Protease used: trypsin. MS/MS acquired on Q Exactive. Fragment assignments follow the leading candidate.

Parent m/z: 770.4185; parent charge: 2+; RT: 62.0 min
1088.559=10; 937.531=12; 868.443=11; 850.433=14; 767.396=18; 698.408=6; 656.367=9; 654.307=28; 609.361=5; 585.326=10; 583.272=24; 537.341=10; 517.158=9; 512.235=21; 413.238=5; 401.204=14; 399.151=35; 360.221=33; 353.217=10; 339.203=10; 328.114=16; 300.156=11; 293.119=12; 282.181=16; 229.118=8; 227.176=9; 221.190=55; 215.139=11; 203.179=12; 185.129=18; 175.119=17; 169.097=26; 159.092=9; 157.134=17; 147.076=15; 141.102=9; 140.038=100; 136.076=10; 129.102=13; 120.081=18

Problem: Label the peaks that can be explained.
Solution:
147.076 y2
328.114 b3
399.151 b4
512.235 b5
583.272 b6
654.307 b7
767.396 b8
868.443 b9
850.433 b9-H2O
282.181 int. PAL
300.156 int. LAD
353.217 int. PALA
401.204 int. TLAD
413.238 int. LADL
537.341 int. PALAAL

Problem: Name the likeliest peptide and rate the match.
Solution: {"DDPALAALTLADLLAG": "99%"}

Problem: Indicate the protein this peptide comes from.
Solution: Uncharacterized protein (FRAAL1687, Q0RQ36), residues 340 to 355.

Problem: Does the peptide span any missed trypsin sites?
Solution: The peptide contains none.

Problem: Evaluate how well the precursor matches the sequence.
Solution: Error in ppm: +2.1 (calculated m/z 770.4169).